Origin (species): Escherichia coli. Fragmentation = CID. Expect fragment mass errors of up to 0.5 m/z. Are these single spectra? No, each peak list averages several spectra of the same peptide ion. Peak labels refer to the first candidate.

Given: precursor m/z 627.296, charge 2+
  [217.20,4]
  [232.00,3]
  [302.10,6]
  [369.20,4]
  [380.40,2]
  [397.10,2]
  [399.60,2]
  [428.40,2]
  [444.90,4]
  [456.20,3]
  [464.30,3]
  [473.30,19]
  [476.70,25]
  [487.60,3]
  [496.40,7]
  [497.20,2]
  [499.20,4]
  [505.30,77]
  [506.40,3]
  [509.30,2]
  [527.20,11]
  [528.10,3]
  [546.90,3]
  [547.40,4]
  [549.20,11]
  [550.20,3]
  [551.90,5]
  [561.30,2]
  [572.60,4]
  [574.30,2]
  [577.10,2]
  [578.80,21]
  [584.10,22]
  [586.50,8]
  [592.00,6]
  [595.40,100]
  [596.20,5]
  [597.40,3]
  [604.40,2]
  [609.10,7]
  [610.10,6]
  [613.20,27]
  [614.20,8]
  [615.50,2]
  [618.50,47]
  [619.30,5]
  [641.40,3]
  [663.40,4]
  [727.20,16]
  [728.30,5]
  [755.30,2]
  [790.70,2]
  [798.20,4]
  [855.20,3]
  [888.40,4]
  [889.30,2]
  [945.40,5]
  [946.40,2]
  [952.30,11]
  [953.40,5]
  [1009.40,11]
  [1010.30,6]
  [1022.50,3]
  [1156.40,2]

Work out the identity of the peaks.
232.00	y2 +GR
369.20	y3 +H
613.20	y5 +PM[+15.9949]
727.20	y6 +N
399.60	y7(2+) +A
952.30	y9 +PG
476.70	y9(2+)
1009.40	y10 +G
505.30	y10(2+)
578.80	y11(2+) +F
302.10	b3 +PFG
456.20	b5 +PG
527.20	b6 +A
1022.50	b10
217.20	a2
618.50	parent-18(2+)
528.10	b6 13C
614.20	y5 13C
728.30	y6 13C
953.40	y9 13C
1010.30	y10 13C

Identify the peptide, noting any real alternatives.
* PFGPGANPM[+15.9949]HGR (confidence 0.99)

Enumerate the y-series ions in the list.
y2, y3, y5, y6, y7, y9, y10 and y11.